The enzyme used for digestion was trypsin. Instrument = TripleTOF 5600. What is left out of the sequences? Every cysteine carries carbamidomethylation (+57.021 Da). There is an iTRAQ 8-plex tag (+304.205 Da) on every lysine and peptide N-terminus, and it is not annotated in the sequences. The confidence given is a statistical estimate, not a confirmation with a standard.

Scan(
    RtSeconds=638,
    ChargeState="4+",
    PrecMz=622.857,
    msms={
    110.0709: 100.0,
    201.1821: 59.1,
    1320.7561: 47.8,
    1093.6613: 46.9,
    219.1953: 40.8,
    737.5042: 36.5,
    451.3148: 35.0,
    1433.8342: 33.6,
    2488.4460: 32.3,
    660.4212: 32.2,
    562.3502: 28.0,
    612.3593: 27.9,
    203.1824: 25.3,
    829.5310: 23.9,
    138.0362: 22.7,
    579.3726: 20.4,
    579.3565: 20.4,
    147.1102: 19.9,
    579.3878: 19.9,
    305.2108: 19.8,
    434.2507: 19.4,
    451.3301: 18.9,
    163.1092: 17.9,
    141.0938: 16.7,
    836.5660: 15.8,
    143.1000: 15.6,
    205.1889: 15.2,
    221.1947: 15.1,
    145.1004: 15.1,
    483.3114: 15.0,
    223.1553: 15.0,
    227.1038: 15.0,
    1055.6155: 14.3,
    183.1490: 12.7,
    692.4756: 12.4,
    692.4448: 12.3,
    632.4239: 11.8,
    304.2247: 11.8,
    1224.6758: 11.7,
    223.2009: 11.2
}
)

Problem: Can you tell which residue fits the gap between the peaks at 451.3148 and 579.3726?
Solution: Observed 128.0578, residue mass 128.0586, matched to glutamine (Q).

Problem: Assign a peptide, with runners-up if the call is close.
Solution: KVEEEPIPEHIQK, probability 0.99

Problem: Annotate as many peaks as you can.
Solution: H immonium (110.07), b6+ (1320.76), b1+ (737.50), y1+ (451.31), b7+ (1433.83), parent+ (2488.45), y2-NH3+ (562.35), b5++ (612.36), y4+ (829.53), y2+ (579.37), whole tag (305.21), b2+ (836.57), b3++ (483.31), y6+ (1055.62), y3+ (692.44)